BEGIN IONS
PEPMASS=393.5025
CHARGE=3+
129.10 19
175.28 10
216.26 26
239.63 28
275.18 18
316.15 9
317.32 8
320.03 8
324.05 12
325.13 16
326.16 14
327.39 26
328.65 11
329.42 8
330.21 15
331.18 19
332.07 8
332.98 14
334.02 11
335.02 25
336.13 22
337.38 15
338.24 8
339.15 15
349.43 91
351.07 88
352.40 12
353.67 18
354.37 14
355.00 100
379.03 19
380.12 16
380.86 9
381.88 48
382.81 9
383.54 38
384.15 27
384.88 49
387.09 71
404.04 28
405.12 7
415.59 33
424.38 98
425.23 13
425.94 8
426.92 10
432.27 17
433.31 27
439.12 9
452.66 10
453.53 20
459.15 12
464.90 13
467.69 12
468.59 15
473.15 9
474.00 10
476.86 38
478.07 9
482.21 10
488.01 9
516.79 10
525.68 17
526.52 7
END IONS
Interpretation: SSGFS[Phospho]RAGSSR 0.75; alternatively S[Phospho]SGFSRAGSSR 0.10; alternatively SS[Phospho]GFSRAGSSR 0.10
Positional isomers that this scan does not fully resolve.
Interpreted peaks under the best match: 387.09 b7^2, 415.59 b8^2, 379.03 b4, 459.15 b9^2 or y5-H2O

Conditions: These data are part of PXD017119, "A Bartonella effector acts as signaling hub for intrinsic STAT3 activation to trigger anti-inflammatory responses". Source species: Mus musculus. Conditions of this sample: strain: JAWS II; extract: TiO2 phosphopeptide enrichment. The data come from LTQ Orbitrap Elite. Fragments were measured at unit resolution, so match them within 0.5 m/z.